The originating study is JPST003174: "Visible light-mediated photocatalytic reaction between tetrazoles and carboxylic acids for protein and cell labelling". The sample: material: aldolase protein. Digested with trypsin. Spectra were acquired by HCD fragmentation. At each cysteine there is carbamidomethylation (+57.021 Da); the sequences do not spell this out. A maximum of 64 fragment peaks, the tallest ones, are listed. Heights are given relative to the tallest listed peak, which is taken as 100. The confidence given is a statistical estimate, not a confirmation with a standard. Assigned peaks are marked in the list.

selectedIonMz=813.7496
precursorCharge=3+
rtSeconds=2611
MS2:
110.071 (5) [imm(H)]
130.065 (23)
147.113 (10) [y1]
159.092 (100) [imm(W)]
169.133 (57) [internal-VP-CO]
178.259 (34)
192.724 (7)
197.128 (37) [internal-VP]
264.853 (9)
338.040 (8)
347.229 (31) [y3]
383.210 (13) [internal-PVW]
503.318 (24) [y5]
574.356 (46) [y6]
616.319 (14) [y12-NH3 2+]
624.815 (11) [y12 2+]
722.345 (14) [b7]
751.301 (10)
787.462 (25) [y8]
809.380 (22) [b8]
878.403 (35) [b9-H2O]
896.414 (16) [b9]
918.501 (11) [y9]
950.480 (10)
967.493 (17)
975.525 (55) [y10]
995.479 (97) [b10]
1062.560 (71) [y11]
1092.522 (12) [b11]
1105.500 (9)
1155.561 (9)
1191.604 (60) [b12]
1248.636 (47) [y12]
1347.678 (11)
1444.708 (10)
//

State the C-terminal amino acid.
It is lysine (K).

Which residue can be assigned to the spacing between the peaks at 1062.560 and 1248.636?
The peaks are 186.076 apart, matching tryptophan (W) with residue mass 186.079.

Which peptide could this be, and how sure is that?
1) ILGEHGDSSVPVWSGMNVAGVSLK (0.99)

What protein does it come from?
L-lactate dehydrogenase A chain (LDHA, P13491, Oryctolagus cuniculus), residues 189 to 212; it is shared, with other genes numbering 1.

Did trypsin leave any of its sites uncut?
None.

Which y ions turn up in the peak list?
y1, y3, y5, y6, y8, y9, y10, y11 and y12.

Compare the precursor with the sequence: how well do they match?
The expected m/z is 813.7494, making the error +0.2 ppm.